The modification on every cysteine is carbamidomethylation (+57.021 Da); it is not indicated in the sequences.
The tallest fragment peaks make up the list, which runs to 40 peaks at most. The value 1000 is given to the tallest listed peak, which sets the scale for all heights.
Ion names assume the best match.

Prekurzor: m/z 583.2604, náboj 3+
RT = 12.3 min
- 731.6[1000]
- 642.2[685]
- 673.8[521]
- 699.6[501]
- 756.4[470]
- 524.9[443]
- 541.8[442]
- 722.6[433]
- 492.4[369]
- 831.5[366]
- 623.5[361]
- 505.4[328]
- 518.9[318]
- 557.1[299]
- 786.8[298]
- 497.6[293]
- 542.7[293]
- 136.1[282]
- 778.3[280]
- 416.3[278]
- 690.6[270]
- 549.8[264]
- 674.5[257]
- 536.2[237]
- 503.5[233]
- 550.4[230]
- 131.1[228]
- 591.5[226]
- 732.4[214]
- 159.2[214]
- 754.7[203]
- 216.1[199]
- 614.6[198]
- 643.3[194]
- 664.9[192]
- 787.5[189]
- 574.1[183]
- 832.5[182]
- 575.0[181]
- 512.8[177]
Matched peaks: {"731.6": "y12^2+", "642.2": "y5", "673.8": "y11^2+", "756.4": "y6", "492.4": "y8^2+", "623.5": "y10^2+", "505.4": "y4", "549.8": "y9^2+", "131.1": "a2", "159.2": "b2", "643.3": "y5 isotope", "787.5": "b14^2+"}
Suggested sequence: ASQDTM(+15.99)DNINHTTQR (confidence 99%)
Modified residues: oxidation on M6 | Precursor mass error: +0.1 ppm | Backbone bonds with an ion: 10 of 14 | Protein match: Transmembrane protein (TGRH88_071140, A0A7J6K2Z6) | Position in protein: 336-350 | Order not shown by the fragments: A1-S2, N8-I9, T12-Q14

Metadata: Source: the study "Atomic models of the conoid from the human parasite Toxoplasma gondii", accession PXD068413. Sample organism: Toxoplasma gondii. Proteolysis was carried out with trypsin. Instrument for these spectra: Orbitrap Eclipse. Low-resolution MS/MS; allow 0.5 m/z on fragment masses.